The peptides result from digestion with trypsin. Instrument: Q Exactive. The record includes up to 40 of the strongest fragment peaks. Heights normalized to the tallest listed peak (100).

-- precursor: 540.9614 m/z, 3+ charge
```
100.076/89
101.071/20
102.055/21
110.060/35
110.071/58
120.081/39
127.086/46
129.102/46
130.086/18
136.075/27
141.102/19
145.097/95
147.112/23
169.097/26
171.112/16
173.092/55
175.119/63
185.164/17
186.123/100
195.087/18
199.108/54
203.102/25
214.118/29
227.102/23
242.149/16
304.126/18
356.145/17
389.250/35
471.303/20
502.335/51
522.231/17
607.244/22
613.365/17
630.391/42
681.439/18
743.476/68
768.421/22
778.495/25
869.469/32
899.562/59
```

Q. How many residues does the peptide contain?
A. A total of 15 residues.

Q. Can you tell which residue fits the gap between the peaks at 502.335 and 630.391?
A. It works out to 128.056, which fits glutamine (Q) (residue mass 128.059).

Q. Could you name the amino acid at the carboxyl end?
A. Arginine, symbol R.

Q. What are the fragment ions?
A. {"y1 +R": 175.119, "y3 +TI": 389.250, "y4 +L": 502.335, "y5 +Q": 630.391, "y6 +L": 743.476, "y8 +GV": 899.562, "b2 +AT": 173.092, "y3-H2O 2+": 186.123, "y5-NH3": 613.365, "a2": 145.097, "a3": 242.149, "TP-CO internal": 171.112, "GH internal": 195.087, "TP internal": 199.108, "PE internal": 227.102, "PEE internal": 356.145, "PEEGHG internal": 607.244, "Imm-Q": 101.071, "Imm-E": 102.055, "Imm-H": 110.071}

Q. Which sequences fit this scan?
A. ATPEEGHGVLQLTIR
Chance of being right: 0.99

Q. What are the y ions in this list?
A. y1, y3, y4, y5, y6 and y8.

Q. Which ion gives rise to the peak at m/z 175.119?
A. m/z 175.119 is y1: the last residue (R), charge 1+.

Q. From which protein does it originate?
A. Gram-negative pili assembly chaperone protein (L490_2807, A0ABR4RKZ2), residues 128 to 142.